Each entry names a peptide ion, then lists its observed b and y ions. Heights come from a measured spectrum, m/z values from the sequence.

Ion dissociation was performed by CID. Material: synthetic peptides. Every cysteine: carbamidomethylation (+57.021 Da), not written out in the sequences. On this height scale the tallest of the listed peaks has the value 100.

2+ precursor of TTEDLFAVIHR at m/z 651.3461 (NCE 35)
203.10 3 b2
312.18 24 y2
332.15 2 b3
371.72 1 y6^2
425.26 66 y3
428.26 2 y7^2
447.17 17 b4
485.78 6 y8^2
524.33 54 y4
550.30 32 y9^2
560.26 12 b5
564.29 3 b10^2
595.37 84 y5
600.82 14 y10^2
707.32 10 b6
742.44 100 y6
778.36 12 b7
855.52 28 y7
877.43 12 b8
970.55 24 y8
990.51 6 b9
1099.59 21 y9
1127.57 15 b10

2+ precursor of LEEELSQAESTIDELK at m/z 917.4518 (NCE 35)
260.20 1 y2
372.18 14 b3
389.24 7 y3
467.74 1 y8^2
501.22 13 b4
503.26 1 y9^2
504.27 38 y4
567.29 2 y10^2
610.80 2 y11^2
614.30 24 b5
617.35 18 y5
667.35 2 y12^2
701.34 15 b6
718.40 24 y6
731.87 1 y13^2
796.39 27 y14^2
805.43 74 y7
829.39 28 b7
900.43 46 b8
934.47 57 y8
1005.51 93 y9
1029.47 33 b9
1116.51 20 b10
1133.57 39 y10
1217.55 6 b11
1220.60 100 y11
1330.64 12 b12
1333.68 26 y12
1445.66 12 b13
1462.73 11 y13
1574.71 9 b14
1591.77 3 y14
1687.79 10 b15

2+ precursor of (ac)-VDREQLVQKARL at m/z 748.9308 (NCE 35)
288.20 3 y2
357.73 4 y6^2
359.24 4 y3
413.21 5 b3
414.28 2 y7^2
487.34 5 y4
542.26 7 b4
542.83 2 y9^2
605.33 7 b10^2
615.39 9 y5
620.88 100 y10^2
670.32 8 b5
678.39 4 y11^2
683.38 62 b11^2
714.46 11 y6
783.40 8 b6
827.55 8 y7
882.47 14 b7
955.60 12 y8
1010.53 15 b8
1084.65 11 y9
1138.62 5 b9
1209.66 4 b10